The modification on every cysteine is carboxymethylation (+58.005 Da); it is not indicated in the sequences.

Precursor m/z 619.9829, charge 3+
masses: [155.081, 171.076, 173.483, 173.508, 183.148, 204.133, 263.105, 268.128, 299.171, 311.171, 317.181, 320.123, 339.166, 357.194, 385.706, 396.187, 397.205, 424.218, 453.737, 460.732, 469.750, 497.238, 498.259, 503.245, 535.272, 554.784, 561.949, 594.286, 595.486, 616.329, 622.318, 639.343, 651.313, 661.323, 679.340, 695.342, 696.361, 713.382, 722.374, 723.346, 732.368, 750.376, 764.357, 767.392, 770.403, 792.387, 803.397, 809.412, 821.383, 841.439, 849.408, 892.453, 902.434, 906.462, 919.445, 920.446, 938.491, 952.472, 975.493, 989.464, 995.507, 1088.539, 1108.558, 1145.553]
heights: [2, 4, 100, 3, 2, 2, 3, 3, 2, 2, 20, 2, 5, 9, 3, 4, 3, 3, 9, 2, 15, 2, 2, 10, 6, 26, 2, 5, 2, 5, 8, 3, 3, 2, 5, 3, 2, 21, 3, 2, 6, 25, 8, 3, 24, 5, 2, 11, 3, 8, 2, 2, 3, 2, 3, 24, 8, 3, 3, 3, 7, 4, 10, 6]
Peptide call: VGPP(ox)GPTGAP(ox)GPAGPLGEP(ox)GK (65%)
Precursor neutral mass: 1856.927 Da
Ions assigned: GP internal (155.08); P(ox)G internal (171.08); y2 (204.13); GPP(ox) internal (268.13); y3-18 (299.17); y3 (317.18); AP(ox)GP internal (339.17); y7(2+) (357.19); y8(2+) (385.71); P(ox)GPAG internal (396.19); PLGE internal (397.21); b5 (424.22); y10(2+) (469.75); P(ox)GPTGA internal (497.24); y11(2+) (498.26); y5 (503.25); y12(2+) (554.78); y6 (616.33); b7 (622.32); b8-18 (661.32); b8 (679.34); y7-17 (696.36); y7 (713.38); b9-18 (732.37); b9 (750.38); y8 (770.40); y9 (841.44); a11 (892.45); b11-18 (902.43); b11 (920.45); y10 (938.49); y11 (995.51); b13 (1088.54); y12 (1108.56); b14 (1145.55)

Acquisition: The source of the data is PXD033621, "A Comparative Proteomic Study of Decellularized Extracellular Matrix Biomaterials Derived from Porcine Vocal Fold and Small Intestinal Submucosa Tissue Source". The sample was obtained from Sus scrofa. Recorded for this sample: material: small intestinal submucosa; treatment: decellularized (commercial). Proteolysis: trypsin. Acquired on Orbitrap Fusion.